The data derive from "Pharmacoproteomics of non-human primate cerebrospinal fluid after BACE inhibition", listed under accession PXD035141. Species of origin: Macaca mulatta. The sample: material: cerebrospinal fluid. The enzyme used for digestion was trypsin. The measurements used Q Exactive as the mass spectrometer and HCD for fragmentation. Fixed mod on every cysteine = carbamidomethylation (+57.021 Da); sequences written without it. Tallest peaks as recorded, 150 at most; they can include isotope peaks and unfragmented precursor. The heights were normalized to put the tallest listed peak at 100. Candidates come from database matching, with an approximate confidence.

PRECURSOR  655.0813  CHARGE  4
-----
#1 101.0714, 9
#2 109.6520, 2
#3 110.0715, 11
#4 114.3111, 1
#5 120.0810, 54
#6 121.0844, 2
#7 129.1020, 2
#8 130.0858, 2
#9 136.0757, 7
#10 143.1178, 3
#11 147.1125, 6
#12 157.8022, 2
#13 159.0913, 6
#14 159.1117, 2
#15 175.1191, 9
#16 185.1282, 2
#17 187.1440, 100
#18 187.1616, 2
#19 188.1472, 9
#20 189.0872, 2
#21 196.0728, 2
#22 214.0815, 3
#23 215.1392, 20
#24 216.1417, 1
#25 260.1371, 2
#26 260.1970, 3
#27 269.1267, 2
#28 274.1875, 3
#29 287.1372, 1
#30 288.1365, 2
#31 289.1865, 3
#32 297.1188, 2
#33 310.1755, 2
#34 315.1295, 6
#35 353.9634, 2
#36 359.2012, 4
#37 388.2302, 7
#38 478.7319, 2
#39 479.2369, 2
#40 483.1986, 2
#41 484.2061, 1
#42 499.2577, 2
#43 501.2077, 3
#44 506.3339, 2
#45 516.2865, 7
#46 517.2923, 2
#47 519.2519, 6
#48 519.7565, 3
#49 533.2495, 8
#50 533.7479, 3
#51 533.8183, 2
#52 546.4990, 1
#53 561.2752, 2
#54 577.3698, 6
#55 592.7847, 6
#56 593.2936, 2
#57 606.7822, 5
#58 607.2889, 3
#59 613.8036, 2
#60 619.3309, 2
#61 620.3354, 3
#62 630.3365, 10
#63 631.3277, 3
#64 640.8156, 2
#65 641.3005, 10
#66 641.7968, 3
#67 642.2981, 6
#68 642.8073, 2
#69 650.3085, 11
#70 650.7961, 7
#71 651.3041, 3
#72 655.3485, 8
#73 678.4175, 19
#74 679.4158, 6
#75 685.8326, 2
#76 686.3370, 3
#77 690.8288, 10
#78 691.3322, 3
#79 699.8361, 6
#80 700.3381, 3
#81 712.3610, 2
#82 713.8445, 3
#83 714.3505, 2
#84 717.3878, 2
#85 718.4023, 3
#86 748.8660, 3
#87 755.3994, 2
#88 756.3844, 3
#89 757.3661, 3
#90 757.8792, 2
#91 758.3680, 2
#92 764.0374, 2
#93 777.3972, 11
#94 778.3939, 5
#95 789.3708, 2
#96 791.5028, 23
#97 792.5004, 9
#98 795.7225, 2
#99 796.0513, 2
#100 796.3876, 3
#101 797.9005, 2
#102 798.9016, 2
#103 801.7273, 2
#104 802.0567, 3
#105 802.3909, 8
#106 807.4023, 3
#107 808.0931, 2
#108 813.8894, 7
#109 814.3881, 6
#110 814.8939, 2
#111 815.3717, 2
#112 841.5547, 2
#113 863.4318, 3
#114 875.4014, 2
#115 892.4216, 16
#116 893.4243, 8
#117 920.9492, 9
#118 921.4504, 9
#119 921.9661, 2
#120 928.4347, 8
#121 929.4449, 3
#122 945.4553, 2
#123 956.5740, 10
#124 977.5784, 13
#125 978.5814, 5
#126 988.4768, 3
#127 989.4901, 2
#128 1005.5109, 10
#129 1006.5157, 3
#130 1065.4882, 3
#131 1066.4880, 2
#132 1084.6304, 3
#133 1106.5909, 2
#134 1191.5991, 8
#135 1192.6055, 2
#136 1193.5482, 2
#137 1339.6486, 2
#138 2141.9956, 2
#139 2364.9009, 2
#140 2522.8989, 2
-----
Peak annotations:
175.1191	y1
274.1875	y2
388.2302	y3
516.2865	y4
630.3365	y5
777.3972	y6
892.4216	y7
1005.5109	y8
1191.5991	y10
764.0374	y19+++
801.7273	y20+++
215.1392	b2
713.8445	b12++
757.3661	b13++
863.4318	b15++
920.9492	b16++
499.2577	y4-NH3
875.4014	y7-NH3
988.4768	y8-NH3
748.8660	b13-NH3++
797.9005	b14-H2O++
187.1440	a2
101.0714	Q immonium
110.0715	H immonium
120.0810	F immonium
121.0844	F immonium isotope
188.1472	a2 isotope
216.1417	b2 isotope
517.2923	y4 isotope
714.3505	b12++ isotope
778.3939	y6 isotope
802.0567	y20+++ isotope
802.3909	y20+++ 2nd isotope
893.4243	y7 isotope
921.4504	b16++ isotope
1006.5157	y8 isotope
1192.6055	y10 isotope
Peptide candidates: {"TILDDLRAEDHFSVIDFNQNVR": "99%"}
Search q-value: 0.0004 | Neutral mass: 2616.296 Da | Order not fixed by the main ion series: T1-I2, D4-F12